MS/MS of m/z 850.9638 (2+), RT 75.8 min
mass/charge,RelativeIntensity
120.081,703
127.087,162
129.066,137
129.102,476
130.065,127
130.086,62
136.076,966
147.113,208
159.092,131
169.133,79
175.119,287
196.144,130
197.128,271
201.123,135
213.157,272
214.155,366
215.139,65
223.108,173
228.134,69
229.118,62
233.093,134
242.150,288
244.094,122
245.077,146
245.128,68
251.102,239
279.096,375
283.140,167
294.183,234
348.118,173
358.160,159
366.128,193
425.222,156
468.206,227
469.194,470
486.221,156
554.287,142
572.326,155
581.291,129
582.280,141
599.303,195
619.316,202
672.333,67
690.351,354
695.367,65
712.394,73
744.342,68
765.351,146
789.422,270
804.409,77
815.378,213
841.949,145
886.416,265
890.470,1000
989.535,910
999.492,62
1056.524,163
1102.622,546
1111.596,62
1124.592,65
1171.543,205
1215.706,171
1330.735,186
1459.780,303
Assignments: 175.12 y1, 201.12 VT internal, 214.16 a2, 229.12 DL internal, 242.15 b2, 245.08 ED internal, 358.16 IED internal, 468.21 b4-18, 469.19 b4-17, 486.22 b4, 581.29 b5-18, 582.28 b5-17, 599.30 b5, 619.32 y5, 690.35 y6, 695.37 b6-17, 712.39 b6, 789.42 y7, 841.95 parent-18^2, 890.47 y8, 989.54 y9, 1102.62 y10, 1215.71 y11, 1330.74 y12, 1459.78 y13
Suggested sequence: QIEDLLVTVATTNQR - 99%
Modified residues: none
Elemental formula: C72H125N21O26
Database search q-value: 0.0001
Protein's organism: Dreissena polymorpha
Neutral mass: 1699.913 Da
Residues the ladder does not order: Q1-I2, T11-Q14

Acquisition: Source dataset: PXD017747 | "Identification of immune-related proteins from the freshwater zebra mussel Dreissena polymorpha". The sample was taken from Dreissena polymorpha. For digestion, trypsin was used. Measured on Q Exactive HF.